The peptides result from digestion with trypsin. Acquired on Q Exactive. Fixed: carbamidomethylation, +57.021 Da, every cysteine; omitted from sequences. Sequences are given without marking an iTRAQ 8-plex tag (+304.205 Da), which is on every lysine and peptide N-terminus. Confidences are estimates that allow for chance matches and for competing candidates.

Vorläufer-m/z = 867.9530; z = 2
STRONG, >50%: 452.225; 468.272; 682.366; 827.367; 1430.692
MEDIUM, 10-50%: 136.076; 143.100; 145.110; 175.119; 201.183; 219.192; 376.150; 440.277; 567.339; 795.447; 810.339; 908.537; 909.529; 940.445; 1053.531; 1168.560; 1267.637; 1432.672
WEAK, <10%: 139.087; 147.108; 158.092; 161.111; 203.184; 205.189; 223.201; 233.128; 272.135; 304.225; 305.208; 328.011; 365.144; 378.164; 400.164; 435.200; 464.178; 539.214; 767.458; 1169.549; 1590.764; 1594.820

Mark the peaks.
175.119 → y1
452.225 → y3
827.367 → y6
940.445 → y7
1053.531 → y8
1168.560 → y9
1267.637 → y10
468.272 → b1
567.339 → b2
682.366 → b3
795.447 → b4
908.537 → b5
158.092 → y1-NH3
272.135 → y2-NH3
435.200 → y3-NH3
810.339 → y6-NH3
440.277 → a1
767.458 → a4
376.150 → internal PYD
539.214 → internal PYDY
136.076 → immonium Y

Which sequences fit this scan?
YVDILPYDYNR
Reliability: 99%
Lower-ranked matches: none found

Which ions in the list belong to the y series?
y1, y3, y6, y7, y8, y9 and y10.

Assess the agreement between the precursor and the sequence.
The m/z calculates to 867.9538, so the error is -1.0 ppm.